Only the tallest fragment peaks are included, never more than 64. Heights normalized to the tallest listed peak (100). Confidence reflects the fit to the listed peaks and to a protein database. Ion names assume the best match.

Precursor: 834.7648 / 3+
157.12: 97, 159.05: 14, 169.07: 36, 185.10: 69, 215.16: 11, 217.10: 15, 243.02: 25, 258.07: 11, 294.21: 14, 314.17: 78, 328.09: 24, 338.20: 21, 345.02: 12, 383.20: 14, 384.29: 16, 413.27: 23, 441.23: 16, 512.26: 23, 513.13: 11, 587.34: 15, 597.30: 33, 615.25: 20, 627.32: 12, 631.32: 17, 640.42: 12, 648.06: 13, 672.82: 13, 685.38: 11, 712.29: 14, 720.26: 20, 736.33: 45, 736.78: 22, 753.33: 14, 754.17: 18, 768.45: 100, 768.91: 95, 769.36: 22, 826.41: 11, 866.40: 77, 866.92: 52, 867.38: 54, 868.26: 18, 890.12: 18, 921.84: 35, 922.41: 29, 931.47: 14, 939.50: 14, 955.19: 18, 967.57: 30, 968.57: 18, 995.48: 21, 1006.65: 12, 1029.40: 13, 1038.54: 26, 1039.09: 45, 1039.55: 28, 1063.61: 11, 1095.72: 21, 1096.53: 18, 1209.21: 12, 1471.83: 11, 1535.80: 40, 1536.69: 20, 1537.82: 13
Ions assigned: 157.12 = a2; 185.10 = b2; 314.17 = b3; 597.30 = y5; 648.06 = b12++; 712.29 = y6; 720.26 = y13++; 753.33 = b7-H2O; 768.45 = y14++ or b14++; 866.40 = y16++; 939.50 = a9; 967.57 = y9 or b9; 995.48 = y18++; 1038.54 = y19++; 1535.80 = y14 or b14
Candidate sequences:
  ALELSEQPVPDDLKALADGFM[+15.9949]VK: 99%
Modified residues: oxidation on M21 | Calculated monoisotopic mass: 2501.2723 Da | Precursor error: +0.1 ppm | Intensity explained: 38% | Bond coverage: 9 of 22 | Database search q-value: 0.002

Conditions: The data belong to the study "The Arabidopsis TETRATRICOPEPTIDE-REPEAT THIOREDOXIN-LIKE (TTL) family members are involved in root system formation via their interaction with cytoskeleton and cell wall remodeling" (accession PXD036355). Species sampled: Arabidopsis thaliana. Experimental condition: material: seedlings (2-week-old); extract: anti-GFP immunoprecipitate. Enzymatic digestion was performed using trypsin. Measurements were performed with Orbitrap Fusion as the instrument. The fragment scans are low resolution (about ±0.5 m/z).